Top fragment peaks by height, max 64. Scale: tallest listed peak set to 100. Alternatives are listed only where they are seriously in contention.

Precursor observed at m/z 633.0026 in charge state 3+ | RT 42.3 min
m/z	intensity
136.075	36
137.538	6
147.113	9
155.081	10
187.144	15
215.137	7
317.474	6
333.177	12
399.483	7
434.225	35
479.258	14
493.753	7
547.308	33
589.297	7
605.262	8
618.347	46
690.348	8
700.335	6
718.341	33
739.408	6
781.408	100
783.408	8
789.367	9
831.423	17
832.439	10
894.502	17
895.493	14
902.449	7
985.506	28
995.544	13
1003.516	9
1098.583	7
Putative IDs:
  LPDTAYGLATIYAITGEK, probability 0.99
Mods: none | Elemental formula: C87H137N19O28 | Precursor mass error: -1.1 ppm | Matched intensity: 78% | Organism: Eubacterium maltosivorans | Order not fixed by the main ion series: L1-G7, G16-E17
Peaks accounted for:
ion	m/z
y7+	781.408
y6+	618.347
Imm-Y	136.075
y4+	434.225
y5+	547.308
b7+	718.341
b10-H2O+	985.506
y8+	894.502
b8+	831.423
internal-TI-CO	187.144
y9+	995.544
y3+	333.177
y1+	147.113
b10+	1003.516
a7+	690.348
b11-H2O+	1098.583
internal-TI	215.137
b7-H2O+	700.335

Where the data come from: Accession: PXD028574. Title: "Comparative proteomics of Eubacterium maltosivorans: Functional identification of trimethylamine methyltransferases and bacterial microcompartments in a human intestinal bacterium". The sample under study is from Eubacterium maltosivorans. Sample details: material: cells; medium: basal medium with 2.5 g/L peptone and 2.5 g/L yeast extract; treatment: betaine; dose: 20 mM; time: late exponential phase. Digestion: trypsin. The instrument in this experiment was Orbitrap Exploris 480; ions were fragmented by HCD.